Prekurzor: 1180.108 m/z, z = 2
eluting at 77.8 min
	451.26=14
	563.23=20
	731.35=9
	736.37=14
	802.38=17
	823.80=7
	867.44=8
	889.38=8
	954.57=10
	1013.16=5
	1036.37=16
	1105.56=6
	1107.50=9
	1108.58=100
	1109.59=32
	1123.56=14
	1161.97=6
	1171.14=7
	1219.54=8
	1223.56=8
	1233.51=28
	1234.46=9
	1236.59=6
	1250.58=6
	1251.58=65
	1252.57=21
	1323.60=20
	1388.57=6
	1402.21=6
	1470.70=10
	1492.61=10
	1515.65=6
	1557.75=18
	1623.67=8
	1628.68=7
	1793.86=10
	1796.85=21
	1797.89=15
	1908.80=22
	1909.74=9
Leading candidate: [+304.2071]-EEPAASFSQPGSMGLDK[+304.2071]
Estimated probability: 0.99
PTMs: a TMTpro tag on the N-terminus and a TMTpro tag on K17
Formula: C90[13C]14H165N21[15N]4O34S
Theoretical neutral mass: 2358.2023 Da
Explained intensity: 93%
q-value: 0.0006
Termini: one end was not made by the enzyme
Order not shown by the fragments: E1-E2, P3-A4, P10-S12, G14-L15
What each peak is:
	451.26=14 "y(1)"
	563.23=20 "b(2)"
	731.35=9 "b(4)"
	736.37=14 "y(4)"
	802.38=17 "b(5)"
	823.80=7 "n/a"
	867.44=8 "y(5)"
	889.38=8 "b(6)"
	954.57=10 "y(6) or y(16)-H2O²⁺"
	1013.16=5 "n/a"
	1036.37=16 "b(7)"
	1105.56=6 "b(8)-H2O"
	1107.50=9 "n/a"
	1108.58=100 "y(8)"
	1109.59=32 "y(8) M+1"
	1123.56=14 "b(8)"
	1161.97=6 "n/a"
	1171.14=7 "parent-H2O²⁺"
	1219.54=8 "y(9)-NH3"
	1223.56=8 "a(9)"
	1233.51=28 "b(9)-H2O"
	1234.46=9 "b(9)-H2O M+1"
	1236.59=6 "y(9)"
	1250.58=6 "n/a"
	1251.58=65 "b(9)"
	1252.57=21 "b(9) M+1"
	1323.60=20 "y(10)"
	1388.57=6 "b(11)-NH3"
	1402.21=6 "n/a"
	1470.70=10 "y(11)"
	1492.61=10 "b(12)"
	1515.65=6 "n/a"
	1557.75=18 "y(12)"
	1623.67=8 "b(13)"
	1628.68=7 "y(13)"
	1793.86=10 "b(15)"
	1796.85=21 "y(15)"
	1797.89=15 "y(15) M+1"
	1908.80=22 "b(16)"
	1909.74=9 "b(16) M+1"

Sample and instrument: Sample species: Macaca mulatta. Sample conditions: run type: fraction series; material: seminal fluid; mixed conditions: pre-THC, moderate THC, heavy THC and post-discontinuation samples plus pooled reference. The sample was digested using trypsin. MS/MS acquired on Orbitrap Fusion. Fragment tolerance: 0.5 m/z.